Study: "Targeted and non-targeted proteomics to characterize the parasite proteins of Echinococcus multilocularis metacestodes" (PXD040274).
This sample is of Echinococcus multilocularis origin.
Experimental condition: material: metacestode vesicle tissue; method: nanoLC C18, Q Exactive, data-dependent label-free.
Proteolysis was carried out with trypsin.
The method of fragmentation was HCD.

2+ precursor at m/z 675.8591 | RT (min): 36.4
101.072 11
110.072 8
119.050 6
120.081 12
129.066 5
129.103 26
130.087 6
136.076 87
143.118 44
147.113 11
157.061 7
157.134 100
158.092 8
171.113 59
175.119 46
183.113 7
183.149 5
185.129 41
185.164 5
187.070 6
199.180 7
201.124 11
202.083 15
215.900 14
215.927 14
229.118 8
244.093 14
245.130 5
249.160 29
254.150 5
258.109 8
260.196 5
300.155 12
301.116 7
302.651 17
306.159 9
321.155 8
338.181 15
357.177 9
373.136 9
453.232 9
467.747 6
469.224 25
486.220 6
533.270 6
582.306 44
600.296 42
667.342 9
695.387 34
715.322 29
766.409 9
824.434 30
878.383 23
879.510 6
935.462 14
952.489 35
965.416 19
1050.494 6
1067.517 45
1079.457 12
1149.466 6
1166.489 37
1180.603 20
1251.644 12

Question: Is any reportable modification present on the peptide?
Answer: No, none to report.

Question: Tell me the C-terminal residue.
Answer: Arginine, written R.

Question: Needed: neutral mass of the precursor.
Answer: 1349.704 Da, obtained as 2 × (m/z − 1.00728).

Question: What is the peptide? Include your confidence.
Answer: VALDQEILMYR - 99%

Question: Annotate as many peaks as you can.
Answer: 101.07 -> imm Q, 136.08 -> imm Y, 143.12 -> a2, 158.09 -> y1-NH3, 171.11 -> b2, 175.12 -> y1, 201.12 -> int LD-CO, 229.12 -> int LD, 244.09 -> int DQ, 245.13 -> int LM, 258.11 -> int QE, 300.16 -> int ALD, 321.16 -> y2-NH3, 338.18 -> y2, 357.18 -> int LDQ, 373.14 -> int DQE, 467.75 -> y7-H2O 2+, 469.22 -> y3, 486.22 -> int LDQE, 582.31 -> y4, 667.34 -> p-NH3 2+, 695.39 -> y5, 824.43 -> y6, 935.46 -> y7-NH3, 952.49 -> y7, 1050.49 -> y8-NH3, 1067.52 -> y8, 1180.60 -> y9, 1251.64 -> y10
Apparently also in the isolation window: ALSNSYDFFMR, charge 2, m/z 675.81; its peaks: 185.13 -> b2, 306.16 -> y2, 600.30 -> y4, 715.32 -> y5, 878.38 -> y6, 965.42 -> y7, 1079.46 -> y8, 1166.49 -> y9